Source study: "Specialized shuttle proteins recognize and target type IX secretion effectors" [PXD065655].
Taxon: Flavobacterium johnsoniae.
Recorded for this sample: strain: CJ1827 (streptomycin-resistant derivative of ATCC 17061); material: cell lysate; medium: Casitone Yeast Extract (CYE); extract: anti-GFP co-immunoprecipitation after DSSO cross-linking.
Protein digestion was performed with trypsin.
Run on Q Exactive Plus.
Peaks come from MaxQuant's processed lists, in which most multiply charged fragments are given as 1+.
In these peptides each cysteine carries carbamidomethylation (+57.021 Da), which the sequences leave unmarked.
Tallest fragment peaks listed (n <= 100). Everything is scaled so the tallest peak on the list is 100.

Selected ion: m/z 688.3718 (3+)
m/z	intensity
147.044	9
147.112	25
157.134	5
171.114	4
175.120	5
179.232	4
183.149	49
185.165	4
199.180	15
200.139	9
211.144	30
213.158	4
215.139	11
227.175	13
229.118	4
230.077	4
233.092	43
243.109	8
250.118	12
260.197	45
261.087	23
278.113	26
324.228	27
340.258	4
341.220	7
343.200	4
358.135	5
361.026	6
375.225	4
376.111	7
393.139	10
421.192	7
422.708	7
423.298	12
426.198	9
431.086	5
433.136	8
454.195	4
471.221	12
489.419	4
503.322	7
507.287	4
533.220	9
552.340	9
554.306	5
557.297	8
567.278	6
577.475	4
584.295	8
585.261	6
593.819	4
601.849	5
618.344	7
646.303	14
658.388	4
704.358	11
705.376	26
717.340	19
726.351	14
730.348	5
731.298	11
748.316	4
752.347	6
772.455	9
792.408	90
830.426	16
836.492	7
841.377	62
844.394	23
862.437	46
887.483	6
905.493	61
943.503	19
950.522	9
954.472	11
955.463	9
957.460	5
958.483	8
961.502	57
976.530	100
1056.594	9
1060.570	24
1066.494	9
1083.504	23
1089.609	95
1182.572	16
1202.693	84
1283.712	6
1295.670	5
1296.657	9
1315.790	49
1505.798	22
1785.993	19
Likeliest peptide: YNN[+0.9840]GANLLLLAISSDKDLK, probable, 95%
PTMs: deamidation on N3
Theoretical neutral mass: 2062.0946 Da
Mass error: -0.5 ppm
Backbone bonds with an ion: 15 of 18
Organism: Flavobacterium johnsoniae
Observed mass: 2062.094 Da
Order not shown by the fragments: G4-L7
Assigned peaks:
| m/z | ion |
|---|---|
| 147.11 | y(1) |
| 199.18 | int(LL-28) |
| 227.18 | int(LL) |
| 229.12 | int(DL) |
| 230.08 | int(NN[+0.9840]) |
| 243.11 | int(GAN) |
| 250.12 | a(2) |
| 260.20 | y(2) |
| 261.09 | b(2)-17 |
| 278.11 | b(2) |
| 340.26 | int(LLL) |
| 341.22 | int(NLL) |
| 358.14 | int(NN[+0.9840]GA) |
| 375.23 | y(3) |
| 376.11 | b(3)-17 |
| 393.14 | b(3) |
| 433.14 | b(4)-17 |
| 503.32 | y(4) |
| 601.85 | y(11)^2 |
| 618.34 | y(5) |
| 658.39 | y(12)^2 |
| 705.38 | y(6) |
| 731.30 | b(7)-17 |
| 748.32 | b(7) |
| 792.41 | y(7) |
| 844.39 | b(8)-17 |
| 887.48 | y(8)-18 |
| 905.49 | y(8) |
| 950.52 | y(18)^2 |
| 957.46 | b(9)-17 |
| 976.53 | y(9) |
| 1089.61 | y(10) |
| 1202.69 | y(11) |
| 1315.79 | y(12) |
| 1785.99 | y(17) |